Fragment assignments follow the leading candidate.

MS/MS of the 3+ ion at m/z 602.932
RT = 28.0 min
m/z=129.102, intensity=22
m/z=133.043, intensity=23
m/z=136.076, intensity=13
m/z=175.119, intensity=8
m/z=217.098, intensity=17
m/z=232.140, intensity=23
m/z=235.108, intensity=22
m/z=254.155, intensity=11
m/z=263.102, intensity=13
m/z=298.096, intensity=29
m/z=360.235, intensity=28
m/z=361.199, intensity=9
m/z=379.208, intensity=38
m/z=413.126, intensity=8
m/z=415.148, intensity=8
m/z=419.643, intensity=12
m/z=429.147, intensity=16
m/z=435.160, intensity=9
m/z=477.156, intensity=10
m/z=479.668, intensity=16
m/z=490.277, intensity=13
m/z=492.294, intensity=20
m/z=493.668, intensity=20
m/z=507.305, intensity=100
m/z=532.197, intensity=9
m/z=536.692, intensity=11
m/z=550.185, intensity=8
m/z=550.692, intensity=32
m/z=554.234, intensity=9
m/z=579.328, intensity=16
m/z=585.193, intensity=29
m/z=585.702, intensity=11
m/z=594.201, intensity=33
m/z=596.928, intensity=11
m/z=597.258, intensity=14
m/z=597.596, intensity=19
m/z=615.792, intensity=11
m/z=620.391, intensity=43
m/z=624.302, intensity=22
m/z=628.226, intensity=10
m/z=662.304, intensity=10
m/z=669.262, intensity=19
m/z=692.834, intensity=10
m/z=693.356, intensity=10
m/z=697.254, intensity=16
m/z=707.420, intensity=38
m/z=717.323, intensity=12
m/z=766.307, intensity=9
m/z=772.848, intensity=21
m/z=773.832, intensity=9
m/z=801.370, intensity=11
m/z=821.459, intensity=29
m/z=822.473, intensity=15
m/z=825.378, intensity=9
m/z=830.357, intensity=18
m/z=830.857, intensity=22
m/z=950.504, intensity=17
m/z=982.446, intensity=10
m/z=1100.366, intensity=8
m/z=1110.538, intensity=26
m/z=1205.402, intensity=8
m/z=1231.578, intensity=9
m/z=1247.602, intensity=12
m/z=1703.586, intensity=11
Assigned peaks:
| m/z | ion |
|---|---|
| 360.235 | y3 +GRK |
| 507.305 | y4 +F |
| 254.155 | y4²⁺ |
| 620.391 | y5 +L |
| 707.420 | y6 +S |
| 821.459 | y7 +N |
| 950.504 | y8 +E |
| 1110.538 | y9 +C[Carbamidomethyl] |
| 1247.602 | y10 +H |
| 624.302 | y10²⁺ |
| 692.834 | y11²⁺ +H |
| 772.848 | y12²⁺ +C[Carbamidomethyl] |
| 830.357 | y13²⁺ +D |
| 263.102 | b2 +FD |
| 697.254 | b5 +C[Carbamidomethyl]HH |
| 429.147 | b6²⁺ +C[Carbamidomethyl] |
| 493.668 | b7²⁺ +E |
| 1100.366 | b8 +N |
| 550.692 | b8²⁺ |
| 594.201 | b9²⁺ +S |
| 830.857 | b13²⁺ |
| 129.102 | y1-H2O |
| 490.277 | y4-NH3 |
| 615.792 | y10-NH3²⁺ |
| 585.193 | b9-H2O²⁺ |
| 235.108 | a2 |
| 669.262 | a5 |
| 596.928 | prec-H2O³⁺ |
| 597.258 | prec-NH3³⁺ |
| 298.096 | int C[Carbamidomethyl]H |
| 361.199 | int FGR |
| 413.126 | int DC[Carbamidomethyl]H |
| 550.185 | int DC[Carbamidomethyl]HH |
| 133.043 | imm(C(cam)) |
| 597.596 | prec-NH3³⁺ M+1 |
Match: FDC[Carbamidomethyl]HHC[Carbamidomethyl]ENSLFGRK
Match confidence: 99%
PTMs: carbamidomethylation on C3 and carbamidomethylation on C6; Elemental formula: C76H111N25O23S2; Monoisotopic mass: 1805.7726 Da; Intensity explained: 68%; Bonds covered: 12 of 13; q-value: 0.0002; Precursor neutral mass: 1805.774 Da; Residues the ladder does not order: G12-R13

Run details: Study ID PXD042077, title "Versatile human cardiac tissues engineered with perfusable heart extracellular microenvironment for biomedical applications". The sample derives from Sus scrofa domesticus. Decellularized porcine heart extracellular matrix (HEM) hydrogel, used as a scaffold for engineered human cardiac tissues, was profiled by bottom-up proteomics. The design tests reproducibility across production batches from one donor (A#1–A#3) and across different donor hearts (A, B, C). Recorded for this sample: material: decellularized heart extracellular matrix hydrogel. Protease for the digest: trypsin. Data were collected with HCD fragmentation on Q Exactive HF.